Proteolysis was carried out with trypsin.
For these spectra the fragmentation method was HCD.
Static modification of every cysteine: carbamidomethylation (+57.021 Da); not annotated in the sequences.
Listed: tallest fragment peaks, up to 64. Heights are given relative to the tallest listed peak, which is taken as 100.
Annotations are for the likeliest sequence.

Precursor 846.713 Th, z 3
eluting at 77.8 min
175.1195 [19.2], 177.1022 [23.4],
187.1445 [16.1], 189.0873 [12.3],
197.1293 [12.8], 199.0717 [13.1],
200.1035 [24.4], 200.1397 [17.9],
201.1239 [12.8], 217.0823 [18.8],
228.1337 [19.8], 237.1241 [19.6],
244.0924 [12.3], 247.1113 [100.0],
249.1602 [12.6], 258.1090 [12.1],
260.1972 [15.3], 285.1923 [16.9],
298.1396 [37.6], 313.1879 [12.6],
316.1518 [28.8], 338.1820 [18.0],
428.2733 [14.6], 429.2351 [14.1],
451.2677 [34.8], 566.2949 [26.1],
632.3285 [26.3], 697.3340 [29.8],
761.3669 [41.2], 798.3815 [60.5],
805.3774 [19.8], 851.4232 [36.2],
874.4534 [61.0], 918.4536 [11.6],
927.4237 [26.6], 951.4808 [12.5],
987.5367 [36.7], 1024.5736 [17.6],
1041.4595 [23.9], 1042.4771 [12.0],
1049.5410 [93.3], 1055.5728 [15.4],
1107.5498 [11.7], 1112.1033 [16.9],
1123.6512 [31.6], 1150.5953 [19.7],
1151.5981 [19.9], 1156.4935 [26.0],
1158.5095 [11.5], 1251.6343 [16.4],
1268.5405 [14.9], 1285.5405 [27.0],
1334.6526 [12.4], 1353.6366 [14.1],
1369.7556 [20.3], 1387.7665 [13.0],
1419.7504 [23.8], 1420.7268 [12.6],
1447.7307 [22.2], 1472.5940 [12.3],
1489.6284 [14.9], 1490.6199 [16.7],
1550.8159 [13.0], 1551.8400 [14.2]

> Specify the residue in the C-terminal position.
The residue is arginine (R).

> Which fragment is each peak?
m/z 175.12: y1 +R
m/z 338.18: y2 +Y
m/z 451.27: y3 +L
m/z 566.29: y4 +D
m/z 697.33: y5 +M
m/z 798.38: y6 +T
m/z 927.42: y7 +E
m/z 1041.46: y8 +N
m/z 1156.49: y9 +D
m/z 1285.54: y10 +E
m/z 1489.63: y12 +GF
m/z 805.38: b7
m/z 918.45: b8 +I
m/z 1472.59: y12-NH3
m/z 197.13: b2-H2O
m/z 187.14: a2
m/z 1490.62: y12 isotope

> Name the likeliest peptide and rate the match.
LTQEAFDIMGFEDNETMDLYR, 99%
Likely also present: DTVLIRPQTVYTYILENEELK, 3+, precursor 846.46. Ions: b2 217.08, y2 260.20, b3 316.15, b4 429.24, y5 632.33, y6 761.37, y7 874.45, y8 987.54, b9 1024.57, b10 1123.65, y9 1150.60, b12 1387.77, b13 1550.82